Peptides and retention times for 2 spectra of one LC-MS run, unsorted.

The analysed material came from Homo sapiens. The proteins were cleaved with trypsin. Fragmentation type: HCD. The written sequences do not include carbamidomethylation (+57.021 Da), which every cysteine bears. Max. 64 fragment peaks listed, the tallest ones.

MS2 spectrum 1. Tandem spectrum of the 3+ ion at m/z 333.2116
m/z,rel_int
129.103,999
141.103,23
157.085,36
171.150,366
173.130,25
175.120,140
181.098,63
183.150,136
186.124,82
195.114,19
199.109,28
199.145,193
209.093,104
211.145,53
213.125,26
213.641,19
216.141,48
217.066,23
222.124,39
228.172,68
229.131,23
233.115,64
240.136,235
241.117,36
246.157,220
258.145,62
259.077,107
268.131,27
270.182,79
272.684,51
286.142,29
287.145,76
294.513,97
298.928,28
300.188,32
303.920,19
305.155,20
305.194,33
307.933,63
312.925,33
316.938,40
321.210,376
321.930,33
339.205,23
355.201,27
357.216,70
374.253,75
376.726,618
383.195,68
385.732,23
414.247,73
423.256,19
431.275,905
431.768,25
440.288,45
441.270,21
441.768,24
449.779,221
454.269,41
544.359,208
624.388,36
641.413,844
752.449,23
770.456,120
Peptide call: VKEPIGKAR (secure, 99%)
Annotated peaks:
175.120 y1 +R
246.157 y2 +A
374.253 y3 +K
431.275 y4 +G
216.141 y4++
544.359 y5 +I
272.684 y5++
641.413 y6 +P
321.210 y6++
770.456 y7 +E
385.732 y7++
449.779 y8++ +K
300.188 y8+++
228.172 b2 +VK
357.216 b3 +E
454.269 b4 +P
229.131 y2-NH3
414.247 y4-NH3
624.388 y6-NH3
752.449 y7-H2O
376.726 y7-H2O++
441.270 y8-NH3++
211.145 b2-NH3
339.205 b3-H2O
186.124 int GK
240.136 int KE-H2O
258.145 int KE
355.201 int KEP
Retention time: 20.1 min

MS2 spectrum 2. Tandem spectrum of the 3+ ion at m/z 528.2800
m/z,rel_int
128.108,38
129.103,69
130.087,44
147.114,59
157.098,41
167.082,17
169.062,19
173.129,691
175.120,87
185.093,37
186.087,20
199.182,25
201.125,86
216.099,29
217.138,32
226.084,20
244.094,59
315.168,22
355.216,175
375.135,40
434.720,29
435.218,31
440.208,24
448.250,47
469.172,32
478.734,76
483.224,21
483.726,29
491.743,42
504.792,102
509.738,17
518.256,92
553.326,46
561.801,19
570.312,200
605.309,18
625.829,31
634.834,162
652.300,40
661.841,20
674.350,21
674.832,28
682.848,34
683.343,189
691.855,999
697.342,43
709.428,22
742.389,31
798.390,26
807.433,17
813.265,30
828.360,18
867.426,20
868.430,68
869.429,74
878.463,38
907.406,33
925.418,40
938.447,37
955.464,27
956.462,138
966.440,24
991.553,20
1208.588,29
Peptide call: SINEMLADRHLQR (secure, 99%)
Annotated peaks:
175.120 y1 +R
553.326 y4 +HLQ
709.428 y5 +R
355.216 y5++
448.250 y7++ +AD
504.792 y8++ +L
570.312 y9++ +M
634.834 y10++ +E
691.855 y11++ +N
201.125 b2 +SI
315.168 b3 +N
807.433 y6-NH3
878.463 y7-NH3
991.553 y8-NH3
561.801 y9-NH3++
625.829 y10-H2O++
682.848 y11-H2O++
683.343 y11-NH3++
173.129 a2
216.099 int NE-CO
226.084 int NE-H2O
244.094 int NE
375.135 int NEM
Retention time: 33.1 min